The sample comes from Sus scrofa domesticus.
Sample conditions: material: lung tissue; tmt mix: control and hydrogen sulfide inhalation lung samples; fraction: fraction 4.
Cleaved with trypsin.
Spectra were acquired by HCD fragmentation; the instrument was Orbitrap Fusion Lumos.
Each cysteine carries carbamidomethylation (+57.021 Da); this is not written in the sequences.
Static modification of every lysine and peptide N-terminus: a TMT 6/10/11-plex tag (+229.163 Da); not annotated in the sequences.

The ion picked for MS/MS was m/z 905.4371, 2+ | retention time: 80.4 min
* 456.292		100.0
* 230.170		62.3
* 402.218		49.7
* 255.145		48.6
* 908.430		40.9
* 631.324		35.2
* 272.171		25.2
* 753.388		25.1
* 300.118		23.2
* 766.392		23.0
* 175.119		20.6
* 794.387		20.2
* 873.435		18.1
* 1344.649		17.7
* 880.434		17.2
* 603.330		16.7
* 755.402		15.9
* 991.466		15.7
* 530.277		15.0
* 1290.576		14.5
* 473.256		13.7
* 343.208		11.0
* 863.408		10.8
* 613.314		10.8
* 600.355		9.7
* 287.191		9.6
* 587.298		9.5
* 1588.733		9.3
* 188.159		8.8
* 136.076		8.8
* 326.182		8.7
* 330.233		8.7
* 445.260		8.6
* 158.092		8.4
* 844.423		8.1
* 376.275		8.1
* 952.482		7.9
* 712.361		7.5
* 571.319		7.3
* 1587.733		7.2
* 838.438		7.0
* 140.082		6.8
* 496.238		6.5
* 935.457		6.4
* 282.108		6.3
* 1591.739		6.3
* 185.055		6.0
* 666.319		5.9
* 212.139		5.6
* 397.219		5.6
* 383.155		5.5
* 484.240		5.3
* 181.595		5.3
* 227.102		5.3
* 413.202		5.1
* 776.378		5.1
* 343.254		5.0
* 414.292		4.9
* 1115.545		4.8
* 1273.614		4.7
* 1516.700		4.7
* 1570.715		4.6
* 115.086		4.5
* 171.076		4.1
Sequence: GDAGTYNM[Oxidation]PSDLAPR (99%)
Modified residues: oxidation on M8; Formula: C73[13C]4H121N20[15N]O27S; Monoisotopic mass: 1808.8566 Da; Error: +1.7 ppm; Matched intensity: 78%; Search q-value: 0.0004; Observed mass: 1808.860 Da
Peak labels:
456.292 y4
230.170 tag ion
402.218 b2
255.145 y2-NH3
908.430 b7
631.324 b5
272.171 y2
300.118 internal PSD
766.392 a6
175.119 y1
794.387 b6
873.435 parent-CH4SO^2+
1344.649 y13-CH4SO
880.434 a7
603.330 a5
755.402 y7
991.466 b8-CH4SO
530.277 b4
1290.576 b11-CH4SO
473.256 b3
343.208 y3
613.314 b5-H2O
287.191 b1
136.076 imm(Y)
326.182 y3-NH3
445.260 a3
158.092 y1-NH3
952.482 y9-CH4SO
571.319 y5
838.438 y8-CH4SO
282.108 internal PSD-H2O
484.240 internal PSDLA
413.202 internal PSDL
776.378 b6-H2O
1115.545 y10-CH4SO
1273.614 y12-CH4SO